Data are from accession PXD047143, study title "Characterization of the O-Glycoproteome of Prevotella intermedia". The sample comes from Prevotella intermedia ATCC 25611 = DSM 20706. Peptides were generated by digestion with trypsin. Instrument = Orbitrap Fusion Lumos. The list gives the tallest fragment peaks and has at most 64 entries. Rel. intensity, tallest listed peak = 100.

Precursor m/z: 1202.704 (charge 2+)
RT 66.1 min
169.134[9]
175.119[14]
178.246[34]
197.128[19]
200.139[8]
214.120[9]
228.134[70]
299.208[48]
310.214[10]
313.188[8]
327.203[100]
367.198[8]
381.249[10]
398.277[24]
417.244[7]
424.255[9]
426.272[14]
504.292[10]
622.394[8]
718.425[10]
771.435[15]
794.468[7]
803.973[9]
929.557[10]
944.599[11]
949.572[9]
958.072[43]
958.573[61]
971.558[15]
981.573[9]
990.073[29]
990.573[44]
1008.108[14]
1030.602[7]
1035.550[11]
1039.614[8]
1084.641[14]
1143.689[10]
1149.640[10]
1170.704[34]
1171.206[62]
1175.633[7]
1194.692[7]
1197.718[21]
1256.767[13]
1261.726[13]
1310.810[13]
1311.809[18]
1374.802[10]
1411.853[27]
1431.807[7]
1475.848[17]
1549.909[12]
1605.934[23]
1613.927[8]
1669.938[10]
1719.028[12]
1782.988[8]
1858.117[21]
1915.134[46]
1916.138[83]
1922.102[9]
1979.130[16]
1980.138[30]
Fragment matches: 175.119 = y1 +R | 417.244 = y3 +IE | 1035.550 = y9 | 1261.726 = y11 +LL | 1374.802 = y12 +L | 1475.848 = y13 +T | 1669.938 = y14 +H[+57.0215] | 1979.130 = y17 +PVI | 990.073 = y17++ | 1039.614 = y18++ +V | 228.134 = b3 +GGI | 327.203 = b4 +V | 426.272 = b5 +V | 622.394 = b7 +PV | 929.557 = b9 +IH[+57.0215] | 1030.602 = b10 +T | 1143.689 = b11 +L | 1256.767 = b12 +L | 771.435 = y7-CH4SO | 971.558 = y9-CH4SO | 1084.641 = y10-CH4SO | 1197.718 = y11-CH4SO | 1310.810 = y12-CH4SO | 1411.853 = y13-CH4SO | 1605.934 = y14-CH4SO | 1915.134 = y17-CH4SO | 958.072 = y17-CH4SO++ | 200.139 = a3 | 299.208 = a4 | 398.277 = a5 | 1170.704 = precursor-CH4SO++ | 310.214 = int(PVI) | 504.292 = int(PVIH[+57.0215]) | 718.425 = int(PVIH[+57.0215]TL) | 958.573 = y17-CH4SO++ isotope | 990.573 = y17++ isotope | 1171.206 = precursor-CH4SO++ isotope | 1311.809 = y12-CH4SO isotope | 1916.138 = y17-CH4SO isotope | 1980.138 = y17 isotope
Interpretation: GGIVVPVIH[+57.0215]TLLLTVLAM[+15.9949]SIER (prob. 90%)
PTMs: carbamidomethylation on H9 and oxidation on M18
Explained intensity: 79%
Cleavages seen: 12 of 21
Observed mass: 2403.393 Da
Residues whose order the peaks leave open: G1-I3, P6-V7, T14-S19, I20-E21